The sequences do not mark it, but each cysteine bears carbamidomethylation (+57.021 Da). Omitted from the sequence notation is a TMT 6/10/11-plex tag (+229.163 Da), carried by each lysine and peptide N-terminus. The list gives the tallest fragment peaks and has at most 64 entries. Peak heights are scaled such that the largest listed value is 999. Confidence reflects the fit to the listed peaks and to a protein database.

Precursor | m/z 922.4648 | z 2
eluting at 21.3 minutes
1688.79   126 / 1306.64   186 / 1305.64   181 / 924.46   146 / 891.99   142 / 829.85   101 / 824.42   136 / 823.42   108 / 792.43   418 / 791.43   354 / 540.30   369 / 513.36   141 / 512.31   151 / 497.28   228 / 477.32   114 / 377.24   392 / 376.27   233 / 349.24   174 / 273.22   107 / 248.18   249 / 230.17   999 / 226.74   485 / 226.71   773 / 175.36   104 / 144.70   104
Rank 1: FYPADETPGCTK
Confidence: very high, 99%
Modified residues: only the fixed ones
Chemical formula: C77[13C]8H128N16[15N]2O25S
Theoretical neutral mass: 1842.9228 Da
Explained intensity: 44%
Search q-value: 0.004
Precursor neutral mass: 1842.915 Da
Peptide ends: one end was not made by the enzyme
Peak identities:
* 230.17 = intact tag
* 349.24 = a1+
* 376.27 = y1+
* 377.24 = b1+
* 477.32 = y2+
* 512.31 = a2+
* 540.30 = b2+
* 791.43 = y5+
* 823.42 = b5+

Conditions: Organism: Arabidopsis thaliana. The sample: material: whole seedlings. Peptides were produced with trypsin as the protease. Mass spectrometer: Q Exactive. Fragmentation method: HCD.